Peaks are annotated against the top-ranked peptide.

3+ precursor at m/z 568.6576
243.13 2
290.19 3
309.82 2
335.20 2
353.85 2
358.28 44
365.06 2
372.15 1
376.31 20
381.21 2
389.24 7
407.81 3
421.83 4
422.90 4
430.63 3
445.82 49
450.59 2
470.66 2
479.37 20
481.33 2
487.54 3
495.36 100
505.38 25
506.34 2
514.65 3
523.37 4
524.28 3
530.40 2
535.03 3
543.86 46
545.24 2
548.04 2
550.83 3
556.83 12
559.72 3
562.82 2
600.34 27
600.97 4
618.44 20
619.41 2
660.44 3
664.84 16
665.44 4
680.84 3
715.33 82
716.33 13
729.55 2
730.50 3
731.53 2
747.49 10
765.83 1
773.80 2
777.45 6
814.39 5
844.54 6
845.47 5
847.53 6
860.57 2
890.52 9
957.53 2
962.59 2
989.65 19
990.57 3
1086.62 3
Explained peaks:
- y1 +K(+229.16), 376.31
- y2 +E, 505.38
- y3 +L, 618.44
- y3++, 309.82
- y4 +E, 747.49
- y5 +L, 860.57
- b7, 844.54
- b7++, 422.90
- b8 +L, 957.53
- b8++, 479.37
- b9 +E, 1086.62
- b9++, 543.86
- b11++ +LE, 664.84
- y1-H2O, 358.28
- y4-H2O, 729.55
- y4-NH3, 730.50
- b10++ or y3-H2O, 600.34
- y2 isotope, 506.34
- y3 isotope, 619.41
Sequence: (+229.16)-AASAGEQLELEK(+229.16) [99%]
Modifications: a TMT 6/10/11-plex tag on the N-terminus and a TMT 6/10/11-plex tag on K12
Molecular formula: C68[13C]8H128N16[15N]2O25
Theoretical neutral mass: 1702.9507 Da
Error: +0.2 ppm
Protein: Serologically defined colon cancer antigen 8 (SDCCAG8, Q86SQ7)
Protein positions: 216-227
Neutral mass: 1702.951 Da
Order not shown by the fragments: A1-Q7

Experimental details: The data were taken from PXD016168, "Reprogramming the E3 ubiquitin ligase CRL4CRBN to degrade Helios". The analysed material came from Homo sapiens. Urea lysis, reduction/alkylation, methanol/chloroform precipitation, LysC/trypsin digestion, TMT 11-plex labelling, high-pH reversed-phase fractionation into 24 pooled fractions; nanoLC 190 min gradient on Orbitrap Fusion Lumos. Sample conditions: run type: fraction series; strain: Jurkat; material: cells; health: T-cell acute lymphoblastic leukemia cell line; time: 4 hours; tmt channels: vehicle (DMSO) x3, ALV1 1 µM, ALV2 1 µM; fraction: 24. Cleavage enzyme: trypsin. Instrument = Orbitrap Fusion Lumos; fragmentation = CID. Fragment tolerance: 0.5 m/z.